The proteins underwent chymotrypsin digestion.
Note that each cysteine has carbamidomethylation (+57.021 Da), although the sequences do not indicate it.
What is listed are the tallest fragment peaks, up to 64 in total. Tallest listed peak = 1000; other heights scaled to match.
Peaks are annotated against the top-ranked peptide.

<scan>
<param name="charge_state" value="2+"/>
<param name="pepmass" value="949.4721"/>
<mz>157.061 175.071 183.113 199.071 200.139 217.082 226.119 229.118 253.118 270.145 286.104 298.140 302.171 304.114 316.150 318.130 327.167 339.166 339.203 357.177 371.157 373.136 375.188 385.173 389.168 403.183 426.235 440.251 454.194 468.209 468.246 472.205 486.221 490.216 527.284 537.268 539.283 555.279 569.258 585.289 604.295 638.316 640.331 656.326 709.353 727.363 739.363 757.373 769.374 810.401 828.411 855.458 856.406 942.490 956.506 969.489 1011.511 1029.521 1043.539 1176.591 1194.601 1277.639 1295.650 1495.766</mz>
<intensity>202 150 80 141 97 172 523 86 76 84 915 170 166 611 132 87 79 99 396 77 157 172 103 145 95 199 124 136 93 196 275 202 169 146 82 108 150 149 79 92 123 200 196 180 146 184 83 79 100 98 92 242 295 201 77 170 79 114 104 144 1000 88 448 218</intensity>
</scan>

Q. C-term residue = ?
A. F = phenylalanine.

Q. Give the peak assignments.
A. 253.12 -> y2; 468.25 -> y4; 539.28 -> y5; 640.33 -> y6; 769.37 -> y7; 856.41 -> y8; 969.49 -> y9; 1194.60 -> y11; 1295.65 -> y12; 1495.77 -> y14; 175.07 -> b2; 304.11 -> b3; 403.18 -> b4; 490.22 -> b5; 1176.59 -> y11-H2O; 1277.64 -> y12-H2O; 157.06 -> b2-H2O; 286.10 -> b3-H2O; 385.17 -> b4-H2O; 472.21 -> b5-H2O; 585.29 -> b6-H2O; 375.19 -> a4; 199.07 -> int. SE-H2O; 200.14 -> int. AK; 217.08 -> int. SE; 226.12 -> int. PQ; 229.12 -> int. EV; 298.14 -> int. SEV-H2O; 302.17 -> int. SIT; 316.15 -> int. SEV; 318.13 -> int. SET; 327.17 -> int. TPQ; 339.20 -> int. PQI; 389.17 -> int. SETA; 426.24 -> int. PQIS; 440.25 -> int. ITPQ; 555.28 -> int. PQISE; 656.33 -> int. PQISET

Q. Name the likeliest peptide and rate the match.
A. SSEVSITPQISETAKSSF
Chance of being right: 99%

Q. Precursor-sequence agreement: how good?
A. Calc. m/z 949.4731, error -1.1 ppm.

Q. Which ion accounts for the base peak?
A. m/z 1194.601 = y11; the last 11 residues (PQISETAKSSF), charge 1+.

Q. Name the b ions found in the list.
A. b2, b3, b4 and b5.